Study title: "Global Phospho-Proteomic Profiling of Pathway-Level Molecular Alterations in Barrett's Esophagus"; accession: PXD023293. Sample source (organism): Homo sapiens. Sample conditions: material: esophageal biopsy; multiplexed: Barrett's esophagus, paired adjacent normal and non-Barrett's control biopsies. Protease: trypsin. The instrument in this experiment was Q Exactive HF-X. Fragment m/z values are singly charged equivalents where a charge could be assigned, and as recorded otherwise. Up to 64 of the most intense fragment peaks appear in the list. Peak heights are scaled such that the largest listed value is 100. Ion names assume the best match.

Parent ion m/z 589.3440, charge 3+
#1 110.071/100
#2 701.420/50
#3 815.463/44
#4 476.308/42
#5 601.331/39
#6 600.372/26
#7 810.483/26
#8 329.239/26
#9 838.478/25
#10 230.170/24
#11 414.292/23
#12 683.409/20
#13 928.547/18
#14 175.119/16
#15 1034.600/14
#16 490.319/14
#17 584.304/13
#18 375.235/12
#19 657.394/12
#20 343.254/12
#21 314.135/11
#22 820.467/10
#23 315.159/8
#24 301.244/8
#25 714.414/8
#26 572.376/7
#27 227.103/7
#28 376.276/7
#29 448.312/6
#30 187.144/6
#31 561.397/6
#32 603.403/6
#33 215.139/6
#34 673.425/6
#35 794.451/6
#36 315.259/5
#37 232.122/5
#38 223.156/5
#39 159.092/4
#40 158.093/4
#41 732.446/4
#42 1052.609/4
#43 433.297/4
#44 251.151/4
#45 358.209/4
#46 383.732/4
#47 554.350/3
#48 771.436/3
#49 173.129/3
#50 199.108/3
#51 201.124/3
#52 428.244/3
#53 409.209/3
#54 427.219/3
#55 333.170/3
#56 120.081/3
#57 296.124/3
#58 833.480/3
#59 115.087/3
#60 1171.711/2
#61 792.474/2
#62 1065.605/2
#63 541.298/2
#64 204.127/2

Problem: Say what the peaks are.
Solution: 110.071 [immonium H]; 701.420 [b4]; 815.463 [y7]; 601.331 [y5]; 600.372 [b3]; 810.483 [a5]; 838.478 [b5]; 230.170 [tag ion]; 414.292 [b2]; 683.409 [b4-H2O]; 928.547 [y8]; 175.119 [y1]; 1034.600 [b7-H2O]; 584.304 [y5-NH3]; 375.235 [y3]; 343.254 [b1]; 314.135 [internal PES]; 820.467 [b5-H2O]; 714.414 [y6]; 572.376 [a3]; 227.103 [internal PE]; 187.144 [internal IT-CO]; 215.139 [internal IT]; 673.425 [a4]; 315.259 [a1]; 223.156 [internal HI-CO]; 159.092 [immonium W]; 158.093 [y1-NH3]; 1052.609 [b7]; 251.151 [internal HI]; 358.209 [y3-NH3]; 173.129 [internal SL-CO]; 199.108 [internal PE-CO]; 201.124 [internal SL]; 427.219 [internal IPES]; 296.124 [internal PES-H2O]; 1065.605 [y9]

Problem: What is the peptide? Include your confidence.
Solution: (tmt)-IAWTHITIPESLR
Match confidence: confident, 99%
Other possibilities: none close

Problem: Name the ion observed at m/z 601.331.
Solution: At m/z 601.331: y5, corresponding to the last 5 residues (PESLR), charge 1+.